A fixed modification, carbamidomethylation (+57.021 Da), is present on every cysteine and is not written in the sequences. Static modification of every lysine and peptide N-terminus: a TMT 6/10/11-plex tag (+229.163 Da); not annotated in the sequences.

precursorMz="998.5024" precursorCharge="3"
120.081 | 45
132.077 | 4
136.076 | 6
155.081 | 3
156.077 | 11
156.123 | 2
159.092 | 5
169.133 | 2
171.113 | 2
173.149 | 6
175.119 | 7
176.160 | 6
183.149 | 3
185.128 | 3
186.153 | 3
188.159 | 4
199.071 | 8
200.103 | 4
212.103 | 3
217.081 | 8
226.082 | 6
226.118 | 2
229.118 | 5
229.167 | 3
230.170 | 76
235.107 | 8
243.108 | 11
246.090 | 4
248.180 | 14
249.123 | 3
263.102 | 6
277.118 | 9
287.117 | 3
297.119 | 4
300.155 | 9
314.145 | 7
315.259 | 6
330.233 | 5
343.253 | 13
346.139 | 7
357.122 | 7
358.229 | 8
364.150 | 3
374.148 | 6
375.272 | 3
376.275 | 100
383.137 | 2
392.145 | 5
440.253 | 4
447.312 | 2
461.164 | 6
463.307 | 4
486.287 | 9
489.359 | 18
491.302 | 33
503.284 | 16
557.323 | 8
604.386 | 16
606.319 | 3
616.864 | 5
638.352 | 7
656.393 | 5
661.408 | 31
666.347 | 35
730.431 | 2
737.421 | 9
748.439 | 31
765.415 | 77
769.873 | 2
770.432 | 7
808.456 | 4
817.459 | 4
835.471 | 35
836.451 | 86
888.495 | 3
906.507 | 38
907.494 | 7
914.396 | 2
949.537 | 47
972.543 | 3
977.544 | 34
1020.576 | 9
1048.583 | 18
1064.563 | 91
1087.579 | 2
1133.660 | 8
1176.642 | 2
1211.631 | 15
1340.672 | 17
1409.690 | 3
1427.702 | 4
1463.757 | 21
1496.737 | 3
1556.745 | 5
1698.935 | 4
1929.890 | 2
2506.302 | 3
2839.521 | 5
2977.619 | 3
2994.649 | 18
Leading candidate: LCYVALDFENEMNTAAASSSVDK (prob. 75%); else LCYVALDFENEMNTAASASSVDK (prob. 15%)
These differ by one swap of neighbours.
Observed mass: 2992.485 Da
Annotation, assuming the first: 120.081: Imm-F, 136.076: Imm-Y, 171.113: int(VA), 185.128: int(AL), 229.118: int(LD), 230.170: tag ion, 235.107: int(DF-28), 246.090: int(MN), 249.123: int(FE-28), 263.102: int(DF), 277.118: int(FE), 300.155: int(ALD), 315.259: a1, 343.253: b1, 376.275: y1, 392.145: int(DFE), 491.302: y2, 503.284: b2, 638.352: a3, 666.347: b3, 737.421: a4, 765.415: b4, 808.456: a5, 836.451: b5, 949.537: b6, 1064.563: b7, 1211.631: b8, 1340.672: b9, 1929.890: b14

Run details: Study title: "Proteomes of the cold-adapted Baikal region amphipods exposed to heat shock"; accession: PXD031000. The study compares the proteome response to acute heat shock in three amphipod species, two cold-adapted endemics and one widespread Holarctic species. Animals acclimated at 6 °C were exposed to 24.6 °C or kept at 6 °C for 24 h, with additional pre-exposure controls and a pooled reference, multiplexed by TMT 10-plex labelling. Conditions of this sample: organism: Eulimnogammarus verrucosus; material: whole body; mixed conditions: heat shock (24.6 °C, 24 h), control 6 °C before and after exposition, pooled reference. The protein sample was treated with trypsin for digestion. Data acquired on Q Exactive. Fragment m/z values are singly charged equivalents where a charge could be assigned, and as recorded otherwise.